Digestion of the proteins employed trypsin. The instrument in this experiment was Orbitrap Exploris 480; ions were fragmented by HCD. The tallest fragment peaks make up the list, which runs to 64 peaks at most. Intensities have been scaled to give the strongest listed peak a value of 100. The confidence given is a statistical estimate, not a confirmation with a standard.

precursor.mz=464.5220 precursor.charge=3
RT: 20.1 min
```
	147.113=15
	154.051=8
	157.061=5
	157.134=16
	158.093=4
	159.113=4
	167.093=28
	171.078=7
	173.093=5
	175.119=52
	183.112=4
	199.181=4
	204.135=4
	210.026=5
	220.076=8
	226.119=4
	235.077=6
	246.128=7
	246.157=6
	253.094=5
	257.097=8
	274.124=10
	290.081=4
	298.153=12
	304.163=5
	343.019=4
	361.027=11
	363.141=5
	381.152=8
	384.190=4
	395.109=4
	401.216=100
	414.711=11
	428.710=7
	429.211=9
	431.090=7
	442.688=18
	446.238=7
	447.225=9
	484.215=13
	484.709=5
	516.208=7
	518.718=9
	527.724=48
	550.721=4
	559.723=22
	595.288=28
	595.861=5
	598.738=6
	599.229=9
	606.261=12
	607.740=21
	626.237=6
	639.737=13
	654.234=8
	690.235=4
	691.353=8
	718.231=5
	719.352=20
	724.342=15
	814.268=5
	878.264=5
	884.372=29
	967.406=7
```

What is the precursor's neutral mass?
1390.544 Da [(m/z − 1.00728) × 3].

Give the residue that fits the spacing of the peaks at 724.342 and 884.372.
A gap of 160.030 fits cysteine (C) with carbamidomethylation, residue mass 160.031.

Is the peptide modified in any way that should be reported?
Yes, this peptide carries carbamidomethylation on C2, oxidation on M4, carbamidomethylation on C5 and carbamidomethylation on H7.

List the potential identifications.
1. LC[+57.0215]SM[+15.9949]C[+57.0215]EH[+57.0215]PER, probable

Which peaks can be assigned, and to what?
y1-NH3+ = 158.09, y1+ = 175.12, int. SM[+15.9949] = 235.08, a2+ = 246.13, b2+ = 274.12, int. C[+57.0215]E = 290.08, y4++ = 298.15, y2+ = 304.16, y3-NH3+ = 384.19, int. C[+57.0215]SM[+15.9949] = 395.11, y3+ = 401.22, y6++ = 442.69, y7++ = 516.21, y8-CH4SO++ = 527.72, y8-H2O++ = 550.72, y8++ = 559.72, y9-CH4SO++ = 607.74, y9++ = 639.74, y5+ = 724.34, y6+ = 884.37, y7-CH4SO+ = 967.41